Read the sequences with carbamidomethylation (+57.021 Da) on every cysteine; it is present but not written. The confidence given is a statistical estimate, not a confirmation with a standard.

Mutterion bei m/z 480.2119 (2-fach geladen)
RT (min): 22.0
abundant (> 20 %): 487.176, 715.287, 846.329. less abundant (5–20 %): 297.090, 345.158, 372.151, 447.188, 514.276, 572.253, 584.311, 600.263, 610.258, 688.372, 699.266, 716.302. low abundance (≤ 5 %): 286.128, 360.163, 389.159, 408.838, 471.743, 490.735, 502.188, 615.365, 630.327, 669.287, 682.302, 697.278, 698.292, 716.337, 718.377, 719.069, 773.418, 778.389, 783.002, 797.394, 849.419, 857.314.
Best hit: LMDIDSEH
Match confidence: secure
Modified residues: none; Monoisotopic mass: 958.4066 Da; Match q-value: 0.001; Neutral mass: 958.409 Da; Residues whose order the peaks leave open: S6-H8
Fragment annotation:
ion	m/z
y6	715.29
y7	846.33
y4	487.18
y5	600.26
y3	372.15
b3	360.16
y6-H2O	697.28

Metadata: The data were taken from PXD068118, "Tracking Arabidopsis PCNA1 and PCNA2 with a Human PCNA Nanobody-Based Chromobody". Organism(s): Arabidopsis thaliana. Experimental condition: material: flower buds; genotype: pPCNA1-PCNA1-TagRFP expressing; treatment: pull-down with RFP-Trap; extract: formaldehyde cross-linked RFP-Trap immunoprecipitate. Protease for the digest: trypsin. Instrument of acquisition: timsTOF Pro 2.